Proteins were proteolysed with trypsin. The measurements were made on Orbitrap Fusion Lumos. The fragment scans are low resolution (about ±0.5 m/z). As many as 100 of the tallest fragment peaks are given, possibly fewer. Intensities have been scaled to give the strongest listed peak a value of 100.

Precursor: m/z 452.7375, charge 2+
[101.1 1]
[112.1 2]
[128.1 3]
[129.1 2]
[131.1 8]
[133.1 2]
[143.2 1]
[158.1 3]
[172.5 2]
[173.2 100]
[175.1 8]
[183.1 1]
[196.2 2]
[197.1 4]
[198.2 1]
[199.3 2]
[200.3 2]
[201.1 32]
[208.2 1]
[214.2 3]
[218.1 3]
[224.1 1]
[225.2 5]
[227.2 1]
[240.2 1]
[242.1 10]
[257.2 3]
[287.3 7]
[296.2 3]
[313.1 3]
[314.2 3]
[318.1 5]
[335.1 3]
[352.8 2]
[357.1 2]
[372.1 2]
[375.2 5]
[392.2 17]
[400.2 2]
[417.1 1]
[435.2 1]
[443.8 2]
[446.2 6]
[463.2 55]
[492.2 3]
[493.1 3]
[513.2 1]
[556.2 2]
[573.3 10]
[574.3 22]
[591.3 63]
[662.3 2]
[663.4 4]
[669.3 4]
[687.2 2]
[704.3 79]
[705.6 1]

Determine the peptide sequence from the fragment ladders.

Precursor: m/z 452.7375; charge: 2+; neutral mass: 903.460 Da.

Beginning at water plus a proton (19.018), read the y ions from the C-terminus:
y1 175.1: +156.1 = R
y2 335.1: +160.0 = C(+57.02)
y3 392.2: +57.1 = G
y4 463.2: +71.0 = A
y5 591.3: +128.1 = K/Q
y6 704.3: +113.0 = L/I
From the last y ion to the intact peptide (MH+): 200.2 = a gap that may be A + E, or L/I + S, or T + V (this step gives no order)

Here is the b series, read from the N-terminus and starting from a proton (1.007):
b2 201.1: +200.1 = a gap that may be A + E, or L/I + S, or T + V (this step gives no order)
b3 314.2: +113.1 = L/I

Combined: {200.1}L(K/Q)AGC[Carbamidomethyl]R. These steps give only the mass of each gap. Mass does not tell L from I, so L stands for either.

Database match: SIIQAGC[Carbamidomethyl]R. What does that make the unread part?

The gap of 200.1 is SI, calculated 200.116.
Its calculated mass is 903.460 Da, and the precursor gives 903.460.

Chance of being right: 0.99
Assignments: 158.1 (y1-NH3) | 173.2 (a2) | 175.1 (y1) | 201.1 (b2) | 296.2 (b3-H2O) | 314.2 (b3) | 318.1 (y2-NH3) | 335.1 (y2) | 375.2 (y3-NH3) | 392.2 (y3) | 443.8 (prec-H2O++) | 446.2 (y4-NH3) | 463.2 (y4) | 573.3 (y5-H2O) | 574.3 (y5-NH3) | 591.3 (y5) | 704.3 (y6)